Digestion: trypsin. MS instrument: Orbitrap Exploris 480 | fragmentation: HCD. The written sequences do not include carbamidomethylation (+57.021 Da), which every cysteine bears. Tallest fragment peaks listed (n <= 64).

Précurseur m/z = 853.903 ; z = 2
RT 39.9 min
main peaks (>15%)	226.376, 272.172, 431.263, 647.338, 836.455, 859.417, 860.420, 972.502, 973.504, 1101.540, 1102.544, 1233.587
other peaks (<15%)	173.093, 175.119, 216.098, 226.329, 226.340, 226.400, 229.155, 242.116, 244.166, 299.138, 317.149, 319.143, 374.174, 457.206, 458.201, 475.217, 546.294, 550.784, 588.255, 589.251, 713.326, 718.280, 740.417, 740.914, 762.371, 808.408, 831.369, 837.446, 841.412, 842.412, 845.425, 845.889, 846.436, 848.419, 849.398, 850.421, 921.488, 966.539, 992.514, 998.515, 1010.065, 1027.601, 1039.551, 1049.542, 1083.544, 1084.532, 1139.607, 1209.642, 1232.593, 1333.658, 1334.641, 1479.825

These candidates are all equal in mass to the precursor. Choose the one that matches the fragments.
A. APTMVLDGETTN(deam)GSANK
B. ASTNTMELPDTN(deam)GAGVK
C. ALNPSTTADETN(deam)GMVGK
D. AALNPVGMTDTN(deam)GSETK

B; ASTNTMELPDTN(deam)GAGVK.

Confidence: secure
Ion assignments: y2-NH3 (229.155) | b3-H2O (242.116) | int TNT-H2O (299.138) | int TNT (317.149) | b4 (374.174) | y5 (431.263) | b5-H2O (457.206) | b5 (475.217) | y6 (546.294) | b6-H2O (588.255) | y7 (647.338) | b7-NH3 (718.280) | y8 (762.371) | b8-NH3 (831.369) | y9-H2O (841.412) | y9 (859.417) | y9+i (860.420) | y10 (972.502) | y11-H2O (1083.544) | y11-NH3 (1084.532) | y11 (1101.540) | y12 (1232.593)